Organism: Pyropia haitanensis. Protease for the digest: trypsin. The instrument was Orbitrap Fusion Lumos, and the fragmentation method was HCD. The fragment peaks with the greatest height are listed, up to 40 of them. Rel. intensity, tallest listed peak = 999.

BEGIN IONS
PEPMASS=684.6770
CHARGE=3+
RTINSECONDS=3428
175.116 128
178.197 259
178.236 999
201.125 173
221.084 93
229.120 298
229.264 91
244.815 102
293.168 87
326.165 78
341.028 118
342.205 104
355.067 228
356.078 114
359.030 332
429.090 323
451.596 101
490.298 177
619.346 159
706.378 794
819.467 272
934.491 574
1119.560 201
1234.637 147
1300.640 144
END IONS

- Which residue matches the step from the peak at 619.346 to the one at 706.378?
  Difference 87.032, in line with serine (S) (residue mass 87.032).

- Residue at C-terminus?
  Arginine, R.

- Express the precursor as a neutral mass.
  Neutral mass = 3 × (m/z − 1.00728) = 2051.009 Da.

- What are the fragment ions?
  m/z 706.378: y6
m/z 934.491: y8
m/z 229.120: b2
m/z 819.467: y7
m/z 1119.560: y10
m/z 490.298: y4
m/z 201.125: a2
m/z 619.346: y5
m/z 342.205: b3

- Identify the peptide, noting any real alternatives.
  VEIESLFDGQDLSETLTR
Confidence in the match: 0.99

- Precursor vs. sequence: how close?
  From the calculated m/z, 684.6759, an error of +1.6 ppm follows.

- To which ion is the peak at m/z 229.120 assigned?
  Peak at m/z 229.120, assigned b2: the first 2 residues (VE), charge 1+.

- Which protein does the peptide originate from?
  Endoplasmic reticulum-localizing HSP70 protein (NyBiP1, A0AA86J4Q4, Pyropia yezoensis), residues 329 to 346 (other genes whose proteins hold it: 2).

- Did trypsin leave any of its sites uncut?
  The peptide contains none.